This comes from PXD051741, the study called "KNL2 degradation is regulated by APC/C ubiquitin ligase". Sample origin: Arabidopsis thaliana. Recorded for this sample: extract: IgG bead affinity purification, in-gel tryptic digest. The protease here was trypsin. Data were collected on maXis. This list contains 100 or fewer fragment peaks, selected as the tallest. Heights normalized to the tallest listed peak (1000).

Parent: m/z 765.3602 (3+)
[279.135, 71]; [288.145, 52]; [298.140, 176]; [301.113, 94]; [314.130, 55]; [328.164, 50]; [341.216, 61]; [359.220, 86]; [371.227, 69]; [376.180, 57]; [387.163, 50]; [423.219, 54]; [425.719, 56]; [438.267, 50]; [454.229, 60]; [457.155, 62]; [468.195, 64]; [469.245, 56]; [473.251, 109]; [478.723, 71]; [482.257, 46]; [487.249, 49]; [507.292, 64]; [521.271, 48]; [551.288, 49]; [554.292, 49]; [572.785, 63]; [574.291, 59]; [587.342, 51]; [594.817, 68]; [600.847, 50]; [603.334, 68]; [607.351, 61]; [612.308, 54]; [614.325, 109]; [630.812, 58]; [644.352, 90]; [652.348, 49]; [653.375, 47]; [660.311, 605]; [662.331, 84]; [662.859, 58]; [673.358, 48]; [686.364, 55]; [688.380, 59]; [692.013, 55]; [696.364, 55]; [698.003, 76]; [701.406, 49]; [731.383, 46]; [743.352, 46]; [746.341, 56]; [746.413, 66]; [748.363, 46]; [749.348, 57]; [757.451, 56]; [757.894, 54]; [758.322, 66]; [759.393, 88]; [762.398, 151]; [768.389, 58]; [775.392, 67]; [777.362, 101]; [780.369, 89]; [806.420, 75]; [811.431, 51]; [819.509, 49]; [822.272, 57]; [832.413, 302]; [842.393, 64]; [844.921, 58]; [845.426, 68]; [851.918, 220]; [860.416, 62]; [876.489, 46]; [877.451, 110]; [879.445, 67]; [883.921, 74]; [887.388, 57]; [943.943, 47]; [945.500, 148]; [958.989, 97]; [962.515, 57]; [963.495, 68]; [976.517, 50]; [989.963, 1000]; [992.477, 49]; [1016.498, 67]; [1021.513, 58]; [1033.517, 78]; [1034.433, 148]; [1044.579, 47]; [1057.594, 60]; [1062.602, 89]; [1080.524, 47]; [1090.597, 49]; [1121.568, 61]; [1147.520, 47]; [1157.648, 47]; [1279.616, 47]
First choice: DSLPDDESYDLVIGMHFGVGK, 90%
Neutral mass: 2293.059 Da
Peak annotations:
507.292: y5
644.352: y6
775.392: y7
832.413: y8
945.500: y9
473.251: y9^2+
1157.648: y11
883.921: y16^2+
989.963: y18^2+
660.311: y18^3+
698.003: y19^3+
298.140: b3-H2O
457.155: internal PDDE